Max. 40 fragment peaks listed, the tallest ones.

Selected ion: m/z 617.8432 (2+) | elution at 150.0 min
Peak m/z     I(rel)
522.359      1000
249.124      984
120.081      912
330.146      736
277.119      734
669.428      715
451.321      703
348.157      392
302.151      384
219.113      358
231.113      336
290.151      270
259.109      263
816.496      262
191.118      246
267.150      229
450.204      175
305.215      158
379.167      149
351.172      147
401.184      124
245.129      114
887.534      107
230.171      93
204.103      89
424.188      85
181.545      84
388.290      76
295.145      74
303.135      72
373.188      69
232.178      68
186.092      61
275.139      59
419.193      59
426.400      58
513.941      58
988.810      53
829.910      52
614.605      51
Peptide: EFAAFFAK[+304.2071] (0.99)
Molecular formula: C55[13C]7H88N10[15N]2O14
Monoisotopic mass: 1233.6718 Da
Mass error: -0.0 ppm
Cleavages seen: 6 of 7
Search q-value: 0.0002
Protein match: Exocyst complex component 4 (Exoc4, O35382)
Annotation: 120.08 [F immonium], 191.12 [int(FA-CO)], 219.11 [int(FA)], 249.12 [a2], 259.11 [b2-H2O], 267.15 [int(FF-CO)], 277.12 [b2], 290.15 [int(FAA)], 295.15 [int(FF)], 305.22 [tag ion], 330.15 [b3-H2O], 348.16 [b3], 401.18 [b4-H2O], 419.19 [b4], 451.32 [y1], 522.36 [y2], 669.43 [y3], 816.50 [y4], 887.53 [y5]

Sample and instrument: The origin of the sample is Mus musculus. Recorded for this sample: strain: Ts65Dn x B6C3F1 offspring; material: cerebral cortex synaptic fraction; extract: Triton-insoluble synaptic fraction. enzyme=trypsin. The mass spectrometer used for acquisition was Orbitrap Fusion.